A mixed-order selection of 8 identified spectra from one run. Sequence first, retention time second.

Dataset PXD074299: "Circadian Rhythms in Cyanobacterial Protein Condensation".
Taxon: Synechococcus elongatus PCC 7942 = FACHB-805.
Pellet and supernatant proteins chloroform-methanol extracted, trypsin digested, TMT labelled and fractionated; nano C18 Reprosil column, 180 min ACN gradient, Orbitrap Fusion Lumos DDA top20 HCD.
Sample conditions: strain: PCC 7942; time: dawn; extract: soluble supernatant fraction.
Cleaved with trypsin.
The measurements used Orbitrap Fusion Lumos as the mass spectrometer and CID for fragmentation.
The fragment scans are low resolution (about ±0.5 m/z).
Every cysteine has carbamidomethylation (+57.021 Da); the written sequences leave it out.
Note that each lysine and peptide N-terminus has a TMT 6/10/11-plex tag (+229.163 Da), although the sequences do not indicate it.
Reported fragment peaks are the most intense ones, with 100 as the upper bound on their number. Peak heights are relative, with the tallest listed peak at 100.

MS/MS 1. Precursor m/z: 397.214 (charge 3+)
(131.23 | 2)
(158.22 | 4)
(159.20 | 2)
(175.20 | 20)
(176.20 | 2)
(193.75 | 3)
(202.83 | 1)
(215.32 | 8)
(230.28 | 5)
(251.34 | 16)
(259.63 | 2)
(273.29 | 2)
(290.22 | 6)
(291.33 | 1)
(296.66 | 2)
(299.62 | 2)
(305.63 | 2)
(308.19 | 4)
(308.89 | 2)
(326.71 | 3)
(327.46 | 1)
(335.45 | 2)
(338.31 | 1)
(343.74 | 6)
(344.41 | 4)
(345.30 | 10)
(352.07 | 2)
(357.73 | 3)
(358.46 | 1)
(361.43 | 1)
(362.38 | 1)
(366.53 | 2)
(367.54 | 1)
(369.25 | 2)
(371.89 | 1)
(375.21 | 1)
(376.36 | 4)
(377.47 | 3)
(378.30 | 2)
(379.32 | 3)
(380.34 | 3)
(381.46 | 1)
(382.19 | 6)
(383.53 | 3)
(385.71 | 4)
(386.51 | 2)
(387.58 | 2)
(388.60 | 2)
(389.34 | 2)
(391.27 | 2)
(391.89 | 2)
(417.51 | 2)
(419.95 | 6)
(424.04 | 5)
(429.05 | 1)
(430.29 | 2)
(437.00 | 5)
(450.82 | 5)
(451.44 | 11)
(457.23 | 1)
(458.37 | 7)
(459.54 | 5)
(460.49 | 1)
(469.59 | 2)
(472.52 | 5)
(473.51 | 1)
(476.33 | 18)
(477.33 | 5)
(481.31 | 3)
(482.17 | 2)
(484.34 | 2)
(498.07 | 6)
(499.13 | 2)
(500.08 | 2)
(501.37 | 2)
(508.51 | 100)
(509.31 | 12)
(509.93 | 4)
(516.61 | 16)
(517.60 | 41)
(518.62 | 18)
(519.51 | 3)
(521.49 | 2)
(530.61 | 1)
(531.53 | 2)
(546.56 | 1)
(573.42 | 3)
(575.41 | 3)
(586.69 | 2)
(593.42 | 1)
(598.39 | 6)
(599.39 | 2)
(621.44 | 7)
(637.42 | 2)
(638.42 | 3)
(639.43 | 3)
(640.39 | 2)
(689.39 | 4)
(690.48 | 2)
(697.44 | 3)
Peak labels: y1 +R (175.20); y2 +D (290.22); y3 +W (476.33); y4 +V (575.41); y5 +N (689.39); y5++ (345.30); b2 +RD (501.37); b2++ (251.34); b6++ (508.51); y3 13C (477.33); y5 13C (690.48)
Possible peptides: {"RDNVWDR": "very high, 99%"}
Recorded at 56.7 min

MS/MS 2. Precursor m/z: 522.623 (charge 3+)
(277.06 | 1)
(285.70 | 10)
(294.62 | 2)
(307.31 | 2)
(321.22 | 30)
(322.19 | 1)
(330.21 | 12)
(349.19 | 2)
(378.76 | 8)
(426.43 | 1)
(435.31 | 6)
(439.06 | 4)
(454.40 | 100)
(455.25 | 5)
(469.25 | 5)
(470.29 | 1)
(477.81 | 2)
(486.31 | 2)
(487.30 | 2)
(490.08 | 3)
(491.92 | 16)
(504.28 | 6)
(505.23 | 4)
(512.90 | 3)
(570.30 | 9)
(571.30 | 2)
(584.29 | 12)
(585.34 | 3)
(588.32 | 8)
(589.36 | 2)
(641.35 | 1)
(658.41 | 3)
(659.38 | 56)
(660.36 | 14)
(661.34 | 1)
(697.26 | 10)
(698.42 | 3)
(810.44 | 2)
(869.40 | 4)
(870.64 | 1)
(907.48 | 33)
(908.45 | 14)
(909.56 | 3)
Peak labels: y4 (584.29); y5 +I (697.26); y6 +L (810.44); y7 +P (907.48); y7++ (454.40); b3 +EQT (588.32); b4 +A (659.38); b4++ (330.21); b5++ +P (378.76); b6 +L (869.40); b6++ (435.31); b7++ +I (491.92); b3-H2O (570.30); y4 13C (585.34); b3 13C (589.36); b4 13C (660.36); y5 13C (698.42); y7 13C (908.45)
Possible peptides: {"EQTAPLIDFFR": "very high, 99%"}
Recorded at 88.6 min

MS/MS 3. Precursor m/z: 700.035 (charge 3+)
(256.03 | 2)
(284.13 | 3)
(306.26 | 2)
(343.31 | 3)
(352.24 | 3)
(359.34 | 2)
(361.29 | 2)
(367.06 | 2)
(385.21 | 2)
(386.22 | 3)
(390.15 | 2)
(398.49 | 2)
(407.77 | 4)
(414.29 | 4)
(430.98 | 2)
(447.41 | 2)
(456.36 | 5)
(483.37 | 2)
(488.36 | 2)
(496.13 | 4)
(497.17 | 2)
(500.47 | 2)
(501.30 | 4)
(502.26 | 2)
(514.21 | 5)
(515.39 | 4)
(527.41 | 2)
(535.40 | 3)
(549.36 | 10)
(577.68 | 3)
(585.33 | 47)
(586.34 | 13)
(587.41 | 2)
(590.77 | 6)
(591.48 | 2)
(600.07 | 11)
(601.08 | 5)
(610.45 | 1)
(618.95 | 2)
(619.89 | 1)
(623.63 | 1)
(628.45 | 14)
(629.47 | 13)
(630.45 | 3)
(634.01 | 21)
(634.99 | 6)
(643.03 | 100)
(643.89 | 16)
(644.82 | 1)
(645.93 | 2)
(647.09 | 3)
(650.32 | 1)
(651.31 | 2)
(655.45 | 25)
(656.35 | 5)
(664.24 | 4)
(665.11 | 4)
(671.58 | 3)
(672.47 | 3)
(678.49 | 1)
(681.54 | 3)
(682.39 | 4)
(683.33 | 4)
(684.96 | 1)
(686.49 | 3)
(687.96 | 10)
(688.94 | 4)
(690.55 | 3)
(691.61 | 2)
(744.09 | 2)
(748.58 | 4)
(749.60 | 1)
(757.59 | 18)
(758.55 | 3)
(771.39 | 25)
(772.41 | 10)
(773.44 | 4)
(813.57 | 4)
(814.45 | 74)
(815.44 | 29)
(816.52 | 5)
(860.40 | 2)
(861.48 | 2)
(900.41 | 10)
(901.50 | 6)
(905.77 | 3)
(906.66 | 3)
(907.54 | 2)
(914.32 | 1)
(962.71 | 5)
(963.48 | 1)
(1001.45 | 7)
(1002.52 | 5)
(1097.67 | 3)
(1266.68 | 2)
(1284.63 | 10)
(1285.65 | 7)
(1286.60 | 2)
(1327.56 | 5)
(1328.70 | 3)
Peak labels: y5 (585.33); y6 +W (771.39); y7 +E (900.41); y8 +T (1001.45); y10 +PW (1284.63); y10++ (643.03); b1 +L (343.31); b2 +A (414.29); b5 +SQG (686.49); b6 +Q (814.45); b8 +PW (1097.67); b8++ (549.36); b9++ +T (600.07); b11++ +EW (757.59); y10-H2O++ (634.01); b3-H2O (483.37); b10-H2O++ (655.45); y5 13C (586.34); y6 13C (772.41); b6 13C (815.44); y7 13C (901.50); y8 13C (1002.52); y10 13C (1285.65)
Possible peptides: {"LASQGQPWTEWPEALR": "very high, 99%"}
Recorded at 84.7 min

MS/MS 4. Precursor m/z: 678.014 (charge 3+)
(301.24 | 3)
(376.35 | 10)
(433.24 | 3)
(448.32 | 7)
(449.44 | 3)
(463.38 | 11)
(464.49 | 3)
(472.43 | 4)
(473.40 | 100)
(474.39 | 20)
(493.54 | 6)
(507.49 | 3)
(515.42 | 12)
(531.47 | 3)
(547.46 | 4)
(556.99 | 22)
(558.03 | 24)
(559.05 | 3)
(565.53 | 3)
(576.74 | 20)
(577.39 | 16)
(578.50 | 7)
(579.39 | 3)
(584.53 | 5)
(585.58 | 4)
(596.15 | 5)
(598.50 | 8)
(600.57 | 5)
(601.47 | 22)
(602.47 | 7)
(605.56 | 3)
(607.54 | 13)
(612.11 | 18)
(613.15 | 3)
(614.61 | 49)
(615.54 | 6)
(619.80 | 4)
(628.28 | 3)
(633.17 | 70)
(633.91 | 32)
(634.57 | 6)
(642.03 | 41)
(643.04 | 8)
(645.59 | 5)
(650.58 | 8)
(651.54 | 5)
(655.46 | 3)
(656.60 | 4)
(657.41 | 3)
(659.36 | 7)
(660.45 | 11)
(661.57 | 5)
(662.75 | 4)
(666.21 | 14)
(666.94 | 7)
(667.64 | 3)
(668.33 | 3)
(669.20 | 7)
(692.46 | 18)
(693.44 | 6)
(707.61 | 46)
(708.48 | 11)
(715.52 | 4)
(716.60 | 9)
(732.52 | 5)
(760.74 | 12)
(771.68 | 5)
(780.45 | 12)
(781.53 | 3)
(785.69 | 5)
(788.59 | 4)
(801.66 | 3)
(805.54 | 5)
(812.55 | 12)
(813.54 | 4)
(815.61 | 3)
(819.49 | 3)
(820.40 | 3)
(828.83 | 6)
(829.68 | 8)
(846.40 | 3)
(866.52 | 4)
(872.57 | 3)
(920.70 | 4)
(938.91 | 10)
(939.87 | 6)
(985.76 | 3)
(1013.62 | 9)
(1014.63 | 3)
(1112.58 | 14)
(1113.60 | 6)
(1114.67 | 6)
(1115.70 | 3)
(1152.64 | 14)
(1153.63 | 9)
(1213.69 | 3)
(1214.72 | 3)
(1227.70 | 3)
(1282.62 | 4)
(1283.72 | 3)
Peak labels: y1 +K (376.35); y2 +P (473.40); y3 +Q (601.47); y4 +M (732.52); y5 +S (819.49); y6 +T (920.70); b6 (866.52); b7 +F (1013.62); b8 +V (1112.58); b8++ (556.99); b9 +T (1213.69); b9++ (607.54); b11++ +SM (716.60); b12++ +Q (780.45); b9-H2O++ (598.50); b10-H2O++ (642.03); b11-H2O++ (707.61); y2 13C (474.39); y3 13C (602.47); b7 13C (1014.63); b8 13C (1113.60); b9 13C (1214.72)
Possible peptides: {"MGFDDAFVTSMQPK": "very high, 99%"}
Recorded at 83.0 min

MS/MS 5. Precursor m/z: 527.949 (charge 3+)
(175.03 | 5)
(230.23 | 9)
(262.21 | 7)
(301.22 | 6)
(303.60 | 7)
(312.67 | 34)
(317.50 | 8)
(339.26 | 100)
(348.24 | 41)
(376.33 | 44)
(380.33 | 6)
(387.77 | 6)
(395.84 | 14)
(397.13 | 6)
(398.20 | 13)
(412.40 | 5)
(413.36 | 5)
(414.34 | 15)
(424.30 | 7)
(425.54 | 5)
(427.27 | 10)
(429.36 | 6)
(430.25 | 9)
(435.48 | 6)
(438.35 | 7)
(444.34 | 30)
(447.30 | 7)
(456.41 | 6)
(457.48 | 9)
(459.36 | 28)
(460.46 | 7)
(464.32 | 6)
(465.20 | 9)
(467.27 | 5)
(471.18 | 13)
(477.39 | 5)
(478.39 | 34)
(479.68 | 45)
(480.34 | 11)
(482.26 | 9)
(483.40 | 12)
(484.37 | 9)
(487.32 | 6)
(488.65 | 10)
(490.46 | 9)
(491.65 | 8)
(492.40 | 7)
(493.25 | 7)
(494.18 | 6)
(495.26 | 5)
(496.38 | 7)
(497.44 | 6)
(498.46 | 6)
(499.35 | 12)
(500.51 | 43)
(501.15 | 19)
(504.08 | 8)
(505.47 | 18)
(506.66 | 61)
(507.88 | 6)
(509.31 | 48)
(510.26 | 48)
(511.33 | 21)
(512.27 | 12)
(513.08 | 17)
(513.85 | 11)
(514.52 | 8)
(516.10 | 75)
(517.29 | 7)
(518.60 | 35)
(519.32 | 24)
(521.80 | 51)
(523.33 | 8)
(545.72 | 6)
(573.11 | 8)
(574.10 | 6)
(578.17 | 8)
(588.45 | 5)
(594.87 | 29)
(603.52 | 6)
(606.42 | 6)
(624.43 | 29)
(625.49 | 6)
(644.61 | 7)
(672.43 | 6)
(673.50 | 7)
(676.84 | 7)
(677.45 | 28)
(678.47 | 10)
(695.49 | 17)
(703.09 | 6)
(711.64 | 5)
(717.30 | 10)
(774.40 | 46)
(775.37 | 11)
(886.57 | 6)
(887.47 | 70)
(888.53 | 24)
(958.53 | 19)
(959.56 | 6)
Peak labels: y1 +K (376.33); y2 +M[Oxidation] (523.33); y3 +T (624.43); y4 +A (695.49); y4++ (348.24); b3 +GWD (588.45); b4 +E (717.30); b5 +G (774.40); b6 +I (887.47); b6++ (444.34); b7 +A (958.53); b7++ (479.68); y3-H2O (606.42); y4-H2O (677.45); b9-H2O++ (594.87); y3 13C (625.49); y4-H2O 13C (678.47); b5 13C (775.37); b6 13C (888.53); b7 13C (959.56)
Possible peptides: {"GWDEGIATM[Oxidation]K": "very high, 99%"}
Recorded at 67.5 min

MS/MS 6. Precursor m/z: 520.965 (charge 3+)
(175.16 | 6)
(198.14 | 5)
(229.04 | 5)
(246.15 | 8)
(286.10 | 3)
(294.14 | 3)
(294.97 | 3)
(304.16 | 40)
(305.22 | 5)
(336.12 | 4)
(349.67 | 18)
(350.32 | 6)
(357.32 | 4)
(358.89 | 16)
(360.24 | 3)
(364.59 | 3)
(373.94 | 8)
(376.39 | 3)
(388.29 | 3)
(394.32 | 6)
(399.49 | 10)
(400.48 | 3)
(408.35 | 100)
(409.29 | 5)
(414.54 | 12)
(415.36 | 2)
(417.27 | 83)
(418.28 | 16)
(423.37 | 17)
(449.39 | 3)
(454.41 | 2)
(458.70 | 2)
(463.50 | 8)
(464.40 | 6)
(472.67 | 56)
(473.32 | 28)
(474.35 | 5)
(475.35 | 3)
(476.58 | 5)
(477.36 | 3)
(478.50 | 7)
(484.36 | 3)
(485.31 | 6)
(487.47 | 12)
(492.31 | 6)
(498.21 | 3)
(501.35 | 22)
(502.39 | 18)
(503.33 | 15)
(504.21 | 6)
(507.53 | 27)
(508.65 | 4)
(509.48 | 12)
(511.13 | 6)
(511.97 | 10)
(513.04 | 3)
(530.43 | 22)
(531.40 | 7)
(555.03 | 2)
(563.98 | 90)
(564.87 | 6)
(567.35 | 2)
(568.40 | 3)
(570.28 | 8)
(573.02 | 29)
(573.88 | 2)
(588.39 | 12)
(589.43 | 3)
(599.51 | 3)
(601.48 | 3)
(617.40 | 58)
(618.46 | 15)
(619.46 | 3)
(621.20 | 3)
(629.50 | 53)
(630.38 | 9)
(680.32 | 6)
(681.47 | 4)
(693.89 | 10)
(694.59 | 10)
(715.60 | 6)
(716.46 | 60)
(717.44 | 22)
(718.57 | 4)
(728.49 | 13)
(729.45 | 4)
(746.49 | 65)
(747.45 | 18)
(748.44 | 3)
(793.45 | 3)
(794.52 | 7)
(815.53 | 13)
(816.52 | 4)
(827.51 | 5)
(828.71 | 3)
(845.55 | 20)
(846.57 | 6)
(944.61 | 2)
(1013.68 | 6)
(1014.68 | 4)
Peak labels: y1 +R (175.16); y2 +E (304.16); y3 +L (417.27); y4 +L (530.43); y5 +S (617.40); y6 +E (746.49); y7 +V (845.55); y7++ (423.37); y8++ +Q (487.47); b2 +AS (388.29); b3 +L (501.35); b4 +S (588.39); b5 +Q (716.46); b5++ (358.89); b6 +V (815.53); b6++ (408.35); b7 +E (944.61); b7++ (472.67); b9++ +SL (573.02); b10++ +L (629.50); b11++ +E (693.89); b6-H2O++ (399.49); b8-H2O++ (507.53); b9-H2O++ (563.98); a2 (360.24); y3 13C (418.28); y4 13C (531.40); b4 13C (589.43); y5 13C (618.46); b5 13C (717.44); y6 13C (747.45); b6 13C (816.52); y7 13C (846.57)
Possible peptides: {"ASLSQVESLLER": "very high, 99%"}
Recorded at 84.2 min

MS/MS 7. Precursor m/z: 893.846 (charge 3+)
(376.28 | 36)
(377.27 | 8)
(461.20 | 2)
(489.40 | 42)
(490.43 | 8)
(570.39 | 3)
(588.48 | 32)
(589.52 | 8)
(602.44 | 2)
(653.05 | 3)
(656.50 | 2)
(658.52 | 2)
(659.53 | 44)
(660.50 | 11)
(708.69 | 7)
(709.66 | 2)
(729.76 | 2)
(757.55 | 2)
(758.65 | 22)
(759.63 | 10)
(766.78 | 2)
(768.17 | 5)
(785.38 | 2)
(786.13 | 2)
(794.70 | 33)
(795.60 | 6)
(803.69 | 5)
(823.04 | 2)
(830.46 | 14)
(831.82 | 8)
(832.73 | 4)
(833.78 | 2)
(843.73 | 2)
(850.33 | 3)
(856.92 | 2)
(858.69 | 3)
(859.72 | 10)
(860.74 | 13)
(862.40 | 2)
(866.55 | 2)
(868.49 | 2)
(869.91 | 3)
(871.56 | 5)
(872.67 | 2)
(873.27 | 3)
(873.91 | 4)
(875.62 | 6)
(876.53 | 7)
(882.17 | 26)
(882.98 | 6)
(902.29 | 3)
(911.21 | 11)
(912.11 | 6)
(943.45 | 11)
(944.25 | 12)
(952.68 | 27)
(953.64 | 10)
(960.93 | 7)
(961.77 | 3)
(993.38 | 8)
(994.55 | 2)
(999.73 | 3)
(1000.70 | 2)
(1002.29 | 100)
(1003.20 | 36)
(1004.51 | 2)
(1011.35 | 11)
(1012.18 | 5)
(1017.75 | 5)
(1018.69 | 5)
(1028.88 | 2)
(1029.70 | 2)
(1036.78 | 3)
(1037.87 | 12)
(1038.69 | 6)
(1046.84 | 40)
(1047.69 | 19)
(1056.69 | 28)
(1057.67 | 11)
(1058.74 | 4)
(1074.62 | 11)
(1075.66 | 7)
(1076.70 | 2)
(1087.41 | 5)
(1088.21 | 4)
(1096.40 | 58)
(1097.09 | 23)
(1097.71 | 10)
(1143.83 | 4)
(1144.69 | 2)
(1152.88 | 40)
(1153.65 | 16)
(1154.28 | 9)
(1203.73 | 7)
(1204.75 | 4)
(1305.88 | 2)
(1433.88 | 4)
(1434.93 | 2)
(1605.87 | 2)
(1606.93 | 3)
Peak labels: y1 +K (376.28); y2 +L (489.40); y3 +V (588.48); y4 +A (659.53); y5 +V (758.65); y6 +T (859.72); y8 +GT (1017.75); y9 +G (1074.62); b4 (656.50); b5 +T (757.55); b7 +EG (943.45); b8 +I (1056.69); b9 +F (1203.73); b11 +TE (1433.88); b13 +TA (1605.87); b14++ +G (831.82); b15++ +G (860.74); b16++ +T (911.21); b18++ +TV (1011.35); b19++ +A (1046.84); b20++ +V (1096.40); b21++ +L (1152.88); y8-H2O (999.73); y14-NH3 (1606.93); b13-H2O++ (794.70); b17-H2O++ (952.68); b18-H2O++ (1002.29); b19-H2O++ (1037.87); y1 13C (377.27); y2 13C (490.43); y3 13C (589.52); y4 13C (660.50); y5 13C (759.63); y9 13C (1075.66); b9 13C (1204.75); b11 13C (1434.93)
Possible peptides: {"LLAETEGIFTETAGGTTVAVLK": "very high, 99%"}
Recorded at 95.4 min

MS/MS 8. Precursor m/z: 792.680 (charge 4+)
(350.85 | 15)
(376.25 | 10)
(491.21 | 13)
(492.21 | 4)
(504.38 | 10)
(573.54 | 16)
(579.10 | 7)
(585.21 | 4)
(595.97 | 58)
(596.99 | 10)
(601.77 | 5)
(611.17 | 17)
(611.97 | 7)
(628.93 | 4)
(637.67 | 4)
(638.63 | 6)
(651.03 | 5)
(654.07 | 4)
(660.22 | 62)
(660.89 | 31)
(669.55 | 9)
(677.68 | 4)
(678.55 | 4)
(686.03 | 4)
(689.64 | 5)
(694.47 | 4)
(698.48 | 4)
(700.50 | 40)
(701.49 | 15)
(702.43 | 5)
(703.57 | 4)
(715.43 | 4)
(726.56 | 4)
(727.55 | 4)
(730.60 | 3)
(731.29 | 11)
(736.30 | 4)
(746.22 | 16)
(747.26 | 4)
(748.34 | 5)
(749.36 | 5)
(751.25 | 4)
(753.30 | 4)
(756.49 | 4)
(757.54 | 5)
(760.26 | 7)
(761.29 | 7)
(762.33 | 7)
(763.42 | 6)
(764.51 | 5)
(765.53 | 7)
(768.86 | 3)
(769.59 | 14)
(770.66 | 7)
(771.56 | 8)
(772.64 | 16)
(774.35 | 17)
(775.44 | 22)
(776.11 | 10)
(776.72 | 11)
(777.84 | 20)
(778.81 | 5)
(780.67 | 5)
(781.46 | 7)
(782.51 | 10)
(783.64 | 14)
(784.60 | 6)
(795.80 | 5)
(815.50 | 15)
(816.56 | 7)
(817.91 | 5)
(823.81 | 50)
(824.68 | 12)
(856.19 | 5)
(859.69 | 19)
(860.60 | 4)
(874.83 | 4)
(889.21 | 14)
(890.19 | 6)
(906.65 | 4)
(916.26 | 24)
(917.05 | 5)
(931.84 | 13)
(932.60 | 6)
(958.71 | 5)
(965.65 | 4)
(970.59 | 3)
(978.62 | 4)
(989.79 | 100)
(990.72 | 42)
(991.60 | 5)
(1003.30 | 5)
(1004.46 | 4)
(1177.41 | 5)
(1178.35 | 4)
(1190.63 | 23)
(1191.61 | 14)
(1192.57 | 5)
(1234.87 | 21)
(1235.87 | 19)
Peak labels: y1 +K (376.25); y2 +Q (504.38); y4 +PV (700.50); y4++ (350.85); y5 +D (815.50); y6 +Y (978.62); y8 +PD (1190.63); y8++ (595.97); y9++ +M[Oxidation] (669.55); b5 (775.44); b12++ (746.22); b15++ +VGA (859.69); b15+++ (573.54); b16++ +L (916.26); b16+++ (611.17); b17++ +M[Oxidation] (989.79); b17+++ (660.22); b21++ (1234.87); b5-H2O (757.54); b14++ or b21+++ (823.81); y15++ or b24+++ (931.84); y4 13C (701.49); y5 13C (816.56); y8 13C (1191.61)
Possible peptides: {"VLVAYHEAGHALVGALM[Oxidation]PDYDPVQK": "very high, 99%"}
Recorded at 79.9 min